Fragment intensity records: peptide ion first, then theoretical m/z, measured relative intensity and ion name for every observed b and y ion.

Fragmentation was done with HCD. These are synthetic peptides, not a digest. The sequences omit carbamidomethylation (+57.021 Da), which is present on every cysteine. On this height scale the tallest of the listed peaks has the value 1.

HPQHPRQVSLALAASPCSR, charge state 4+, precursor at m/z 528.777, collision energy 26
861.425;0.030 y(8)+
797.434;0.040 b(15)++
753.918;0.220 b(14)++
748.341;0.230 y(7)+
718.399;0.510 b(13)++
682.881;0.760 b(12)++
677.304;0.400 y(6)+
626.339;1.000 b(11)++
606.266;0.380 y(5)+
590.820;0.210 b(10)++
534.278;0.040 b(9)++
531.958;0.040 b(15)+++
519.234;0.710 y(4)+
502.948;0.030 b(14)+++
490.762;0.010 b(8)++
479.269;0.150 b(13)+++
455.590;0.090 b(12)+++
431.216;0.020 y(8)++
422.182;0.040 y(3)+
417.895;0.170 b(11)+++
394.216;0.020 b(10)+++
356.521;0.020 b(9)+++
339.155;0.020 y(6)++
303.637;0.130 y(5)++
262.151;0.010 y(2)+
260.121;0.260 y(4)++
235.119;0.060 b(2)+

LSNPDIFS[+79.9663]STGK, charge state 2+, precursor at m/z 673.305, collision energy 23
1232.520;0.080 y(11)+
1145.487;0.210 y(10)+
1031.444;1.000 y(9)+
819.365;0.090 y(7)+
787.398;0.060 b(7)+
706.281;0.300 y(6)+
640.330;0.070 b(6)+
616.763;0.090 y(11)++
573.247;0.610 y(10)++
559.212;0.080 y(5)+
527.246;0.070 b(5)+
516.226;0.240 y(9)++
315.166;0.290 b(3)+
204.134;0.020 y(2)+
201.123;0.160 b(2)+
147.113;0.060 y(1)+

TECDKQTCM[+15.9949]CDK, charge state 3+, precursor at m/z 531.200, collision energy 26
958.343;0.017 y(7)+
830.284;0.033 y(6)+
745.773;0.133 y(11)++
729.236;0.050 y(5)+
681.251;1.000 y(10)++
601.236;0.117 y(9)++
569.206;0.033 y(4)+
543.722;0.050 y(8)++
391.128;0.017 b(3)+
231.098;0.267 b(2)+
147.113;0.017 y(1)+

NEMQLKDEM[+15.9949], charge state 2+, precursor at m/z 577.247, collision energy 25
1039.443;0.040 y(8)+
988.440;0.150 b(8)+
910.401;1.000 y(7)+
859.398;0.050 b(7)+
779.360;0.530 y(6)+
651.302;0.560 y(5)+
616.276;0.090 b(5)+
538.218;0.410 y(4)+
503.192;0.120 b(4)+
455.704;0.110 y(7)++
410.123;0.050 y(3)+
390.184;0.030 y(6)++
375.133;0.260 b(3)+
295.096;0.020 y(2)+
244.093;0.850 b(2)+
166.053;0.260 y(1)+

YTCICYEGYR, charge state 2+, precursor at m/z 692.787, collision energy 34
1221.503;0.130 y(9)+
1120.455;0.550 y(8)+
960.424;0.500 y(7)+
847.340;1.000 y(6)+
687.310;0.320 y(5)+
524.246;0.140 y(4)+
425.149;0.090 b(3)+
424.174;0.010 y(6)++
395.204;0.260 y(3)+
338.182;0.030 y(2)+
265.118;0.090 b(2)+
175.119;0.130 y(1)+

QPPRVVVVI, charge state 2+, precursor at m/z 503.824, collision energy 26
875.546;0.417 b(8)+
781.529;0.583 y(7)+
776.478;0.583 b(7)+
677.409;0.083 b(6)+
439.795;0.083 y(8)++
438.277;0.250 b(8)++
388.742;0.056 b(7)++
330.239;0.056 y(3)+
231.170;1.000 y(2)+
226.119;0.028 b(2)+
132.102;0.917 y(1)+

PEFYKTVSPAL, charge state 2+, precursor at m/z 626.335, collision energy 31
1154.609;0.130 y(10)+
1120.567;0.090 b(10)+
1025.567;0.310 y(9)+
952.477;0.420 b(8)+
878.498;0.170 y(8)+
865.445;0.080 b(7)+
766.377;0.100 b(6)+
715.435;0.210 y(7)+
665.329;0.100 b(5)+
560.787;0.140 b(10)++
537.234;0.190 b(4)+
525.269;0.160 b(9)++
387.224;0.250 y(4)+
374.171;0.330 b(3)+
300.192;0.760 y(3)+
227.103;1.000 b(2)+
203.139;0.150 y(2)+
132.102;0.220 y(1)+

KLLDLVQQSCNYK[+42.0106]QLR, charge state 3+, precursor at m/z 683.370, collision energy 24
1462.736;0.060 b(12)+
1366.653;0.020 y(10)+
1299.673;0.080 b(11)+
1238.595;0.220 y(9)+
1185.630;0.080 b(10)+
1110.536;0.600 y(8)+
1025.599;0.170 b(9)+
1023.504;0.620 y(7)+
938.567;0.270 b(8)+
937.496;0.070 b(15)++
903.962;0.050 y(14)++
880.954;0.090 b(14)++
863.473;0.790 y(6)+
847.420;0.040 y(13)++
816.924;0.070 b(13)++
810.508;0.500 b(7)+
789.906;0.040 y(12)++
749.430;0.480 y(5)+
733.364;0.090 y(11)++
731.872;0.200 b(12)++
683.830;0.360 y(10)++
682.450;1.000 b(6)+
650.340;0.110 b(11)++
619.801;0.160 y(9)++
593.318;0.050 b(10)++
586.367;0.680 y(4)+
583.381;0.430 b(5)+
555.772;0.250 y(8)++
513.303;0.240 b(9)++
512.256;0.240 y(7)++
470.297;0.150 b(4)+
469.787;0.180 b(8)++
432.240;0.120 y(6)++
416.262;0.430 y(3)+
405.758;0.150 b(7)++
375.219;0.160 y(5)++
355.270;0.130 b(3)+
341.729;0.100 b(6)++
293.687;0.060 y(4)++
288.203;0.250 y(2)+
242.186;0.040 b(2)+
175.119;0.290 y(1)+